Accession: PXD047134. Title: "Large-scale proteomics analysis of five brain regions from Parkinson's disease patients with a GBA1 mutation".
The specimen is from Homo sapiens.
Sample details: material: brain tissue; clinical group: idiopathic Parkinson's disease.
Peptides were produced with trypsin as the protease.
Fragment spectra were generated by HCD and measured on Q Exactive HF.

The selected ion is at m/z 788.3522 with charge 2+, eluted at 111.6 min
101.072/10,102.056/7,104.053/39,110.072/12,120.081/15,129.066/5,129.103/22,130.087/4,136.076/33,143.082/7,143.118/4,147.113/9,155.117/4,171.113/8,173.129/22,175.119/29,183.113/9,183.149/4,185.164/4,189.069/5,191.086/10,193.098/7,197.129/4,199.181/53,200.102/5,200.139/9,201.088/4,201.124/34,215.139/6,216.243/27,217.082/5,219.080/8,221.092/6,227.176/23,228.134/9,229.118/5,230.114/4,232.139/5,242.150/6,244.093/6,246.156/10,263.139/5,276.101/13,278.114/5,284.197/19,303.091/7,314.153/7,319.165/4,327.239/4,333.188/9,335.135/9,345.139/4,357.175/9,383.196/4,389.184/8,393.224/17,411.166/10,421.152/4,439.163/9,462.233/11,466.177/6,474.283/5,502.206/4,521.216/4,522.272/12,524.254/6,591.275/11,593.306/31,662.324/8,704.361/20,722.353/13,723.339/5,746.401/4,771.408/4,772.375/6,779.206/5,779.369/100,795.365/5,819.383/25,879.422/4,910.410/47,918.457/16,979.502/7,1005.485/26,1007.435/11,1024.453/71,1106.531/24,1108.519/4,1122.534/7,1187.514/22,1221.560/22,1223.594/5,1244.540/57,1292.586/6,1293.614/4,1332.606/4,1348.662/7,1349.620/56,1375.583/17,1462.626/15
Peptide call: ISMGYNMGEAEFAR
P(correct): 99%
Modified residues: none; Elemental formula: C67H102N18O22S2; Calculated mass: 1574.6857 Da; Explained intensity: 51%; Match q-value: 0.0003; Observed mass: 1574.690 Da; Stretches of unproven order: I1-S2
Assignments: 102.056 = imm(E), 104.053 = imm(M), 120.081 = imm(F), 136.076 = imm(Y), 173.129 = a2, 175.119 = y1, 183.113 = b2-H2O, 189.069 = internal MG, 191.086 = internal SM-CO, 193.098 = internal GY-CO, 201.088 = internal EA, 201.124 = b2, 219.080 = internal SM, 221.092 = internal GY, 246.156 = y2, 276.101 = internal SMG, 278.114 = internal YN, 314.153 = b3-H2O, 335.135 = internal GYN, 389.184 = b4, 393.224 = y3, 439.163 = internal SMGY, 466.177 = internal MGYN, 522.272 = y4, 593.306 = y5, 722.353 = y6, 779.369 = y7, 910.410 = y8, 1007.435 = y9-NH3, 1024.453 = y9, 1187.514 = y10, 1244.540 = y11, 1375.583 = y12